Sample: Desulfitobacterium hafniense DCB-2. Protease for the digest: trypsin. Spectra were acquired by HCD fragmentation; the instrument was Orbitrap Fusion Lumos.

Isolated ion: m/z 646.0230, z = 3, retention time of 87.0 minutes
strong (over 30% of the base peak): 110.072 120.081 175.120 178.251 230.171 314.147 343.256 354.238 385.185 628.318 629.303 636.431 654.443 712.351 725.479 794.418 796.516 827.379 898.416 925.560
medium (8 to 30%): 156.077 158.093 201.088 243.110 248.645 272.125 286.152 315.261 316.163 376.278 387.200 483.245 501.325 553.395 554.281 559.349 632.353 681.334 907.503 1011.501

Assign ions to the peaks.
immonium H = 110.072, y1-NH3 = 158.093, y1 = 175.120, int AE = 201.088, whole tag = 230.171, int AAE = 272.125, a1 = 315.261, b1 = 343.256, y4 = 483.245, b3 = 553.395, y5 = 554.281, b4-H2O = 636.431, b4 = 654.443, y7 = 712.351, b5 = 725.479, b6 = 796.516, y8 = 827.379, y9 = 898.416, b7 = 925.560, y10 = 1011.501

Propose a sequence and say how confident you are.
(+229.16)-IPLTAAELADGTAGHNR
Chance of being right: 0.99

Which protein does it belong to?
Transcriptional regulator, CdaR (Dhaf_0319, B8G0W7), residues 303 to 319.